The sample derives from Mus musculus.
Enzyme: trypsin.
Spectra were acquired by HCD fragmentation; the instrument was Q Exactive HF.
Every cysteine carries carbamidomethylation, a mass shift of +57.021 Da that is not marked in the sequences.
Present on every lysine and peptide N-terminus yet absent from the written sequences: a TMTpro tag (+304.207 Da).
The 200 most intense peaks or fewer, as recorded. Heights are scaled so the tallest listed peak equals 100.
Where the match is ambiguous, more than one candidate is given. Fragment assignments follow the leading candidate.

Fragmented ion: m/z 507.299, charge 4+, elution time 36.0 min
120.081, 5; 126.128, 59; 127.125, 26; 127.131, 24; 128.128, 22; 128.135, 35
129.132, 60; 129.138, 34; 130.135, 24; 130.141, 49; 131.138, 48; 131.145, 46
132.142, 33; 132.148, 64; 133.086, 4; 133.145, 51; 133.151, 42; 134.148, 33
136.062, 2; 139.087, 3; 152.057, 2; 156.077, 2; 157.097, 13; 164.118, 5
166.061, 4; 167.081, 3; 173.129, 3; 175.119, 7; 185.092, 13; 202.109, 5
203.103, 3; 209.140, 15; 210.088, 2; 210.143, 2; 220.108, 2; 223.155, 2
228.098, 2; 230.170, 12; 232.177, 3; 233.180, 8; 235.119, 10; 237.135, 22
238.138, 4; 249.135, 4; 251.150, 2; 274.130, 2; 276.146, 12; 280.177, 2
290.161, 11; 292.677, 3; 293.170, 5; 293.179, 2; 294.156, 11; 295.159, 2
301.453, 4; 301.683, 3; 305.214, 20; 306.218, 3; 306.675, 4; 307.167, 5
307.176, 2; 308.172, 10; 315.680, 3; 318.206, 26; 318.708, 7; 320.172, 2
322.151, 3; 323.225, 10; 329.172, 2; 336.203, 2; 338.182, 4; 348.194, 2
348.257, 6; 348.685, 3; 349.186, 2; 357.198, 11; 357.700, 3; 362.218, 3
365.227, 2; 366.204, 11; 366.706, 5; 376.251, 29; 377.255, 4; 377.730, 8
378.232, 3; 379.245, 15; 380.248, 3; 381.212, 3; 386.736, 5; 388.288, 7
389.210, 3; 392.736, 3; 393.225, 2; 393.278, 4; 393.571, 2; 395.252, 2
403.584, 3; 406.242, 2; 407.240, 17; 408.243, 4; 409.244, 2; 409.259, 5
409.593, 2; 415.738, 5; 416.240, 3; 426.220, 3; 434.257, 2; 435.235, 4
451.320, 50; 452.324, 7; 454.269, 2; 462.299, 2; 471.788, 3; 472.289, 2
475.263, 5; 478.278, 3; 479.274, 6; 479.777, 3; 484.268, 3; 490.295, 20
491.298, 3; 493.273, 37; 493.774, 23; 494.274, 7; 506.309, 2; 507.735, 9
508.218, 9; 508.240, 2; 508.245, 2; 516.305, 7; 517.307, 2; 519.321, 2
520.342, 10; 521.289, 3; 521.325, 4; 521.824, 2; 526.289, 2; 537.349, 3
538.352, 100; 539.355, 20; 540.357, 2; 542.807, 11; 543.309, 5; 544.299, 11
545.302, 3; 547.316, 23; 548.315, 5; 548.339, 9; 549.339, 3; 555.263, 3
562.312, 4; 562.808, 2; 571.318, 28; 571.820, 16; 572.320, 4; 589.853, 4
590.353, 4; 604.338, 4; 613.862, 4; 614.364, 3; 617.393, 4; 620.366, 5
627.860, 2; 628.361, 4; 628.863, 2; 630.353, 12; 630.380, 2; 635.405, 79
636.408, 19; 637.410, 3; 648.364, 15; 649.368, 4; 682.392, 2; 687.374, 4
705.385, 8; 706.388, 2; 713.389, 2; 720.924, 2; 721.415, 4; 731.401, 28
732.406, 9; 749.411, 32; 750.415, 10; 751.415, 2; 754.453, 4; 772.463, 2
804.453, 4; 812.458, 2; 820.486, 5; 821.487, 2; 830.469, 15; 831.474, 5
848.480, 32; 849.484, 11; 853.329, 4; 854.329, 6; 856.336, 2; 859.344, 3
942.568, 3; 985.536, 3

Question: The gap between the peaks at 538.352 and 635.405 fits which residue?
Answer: The distance between the peaks is 97.053, which fits the residue mass of proline (P), 97.053.

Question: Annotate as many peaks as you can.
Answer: 126.13 is tag reporter; 127.13 is tag reporter; 127.13 is tag reporter; 128.13 is tag reporter; 128.14 is tag reporter; 129.13 is tag reporter; 129.14 is tag reporter; 130.14 is tag reporter; 130.14 is tag reporter; 131.14 is tag reporter; 131.15 is tag reporter; 132.14 is tag reporter; 132.15 is tag reporter; 133.15 is tag reporter; 133.15 is tag reporter; 134.15 is tag reporter; 157.10 is internal VG; 167.08 is internal PS-18; 185.09 is internal PS; 203.10 is internal TT; 209.14 is internal VH-28; 210.14 is internal VH-28 isotope; 223.16 is internal IH-28; 235.12 is internal HP; 237.14 is internal VH; 238.14 is internal VH isotope; 251.15 is internal IH; 294.16 is internal HVG; 295.16 is internal HVG isotope; 305.21 is cleaved tag; 306.22 is cleaved tag isotope; 308.17 is internal GIH; 318.21 is y3(2+); 318.71 is y3(2+) isotope; 320.17 is internal TVH-18; 322.15 is internal HPS; 336.20 is internal VHV; 338.18 is internal TVH; 348.26 is a1; 376.25 is b1; 377.26 is b1 isotope; 377.73 is y4-18(2+); 378.23 is y4-18(2+) isotope; 386.74 is y4(2+); 393.23 is internal VHVG; 393.57 is y8(3+); 407.24 is internal HVGI; 408.24 is internal HVGI isotope; 435.24 is internal IHPS; 451.32 is y1; 452.32 is y1 isotope; 462.30 is a2; 471.79 is y6(2+); 472.29 is y6(2+) isotope; 484.27 is b7-18(2+); 490.30 is b2; 491.30 is b2 isotope; 493.27 is b7(2+); 493.77 is b7(2+) isotope; 494.27 is b7(2+) 2nd isotope; 519.32 is a3; 520.34 is y2-18; 521.33 is y7(2+); 521.82 is y7(2+) isotope; 538.35 is y2; 539.36 is y2 isotope; 540.36 is y2 2nd isotope; 542.81 is b8(2+); 543.31 is b8(2+) isotope; 547.32 is b3; 548.32 is b3 isotope; 562.31 is b9-18(2+); 571.32 is b9(2+); 571.82 is b9(2+) isotope; 572.32 is b9(2+) 2nd isotope; 589.85 is y8(2+); 590.35 is y8(2+) isotope; 617.39 is y3-18; 620.37 is a4; 627.86 is b10(2+); 630.35 is b4-18; 630.38 is y9-18(2+); 635.41 is y3; 636.41 is y3 isotope; 637.41 is y3 2nd isotope; 648.36 is b4; 649.37 is b4 isotope; 721.42 is a5; 731.40 is b5-18; 732.41 is b5-18 isotope; 749.41 is b5; 750.42 is b5 isotope; 751.42 is b5 2nd isotope; 754.45 is y4-18; 772.46 is y4; 820.49 is a6; 821.49 is a6 isotope; 830.47 is b6-18; 831.47 is b6-18 isotope; 848.48 is b6; 849.48 is b6 isotope; 942.57 is y6; 985.54 is b7

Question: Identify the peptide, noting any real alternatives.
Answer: ANGTTVHVGIHPSK - 0.99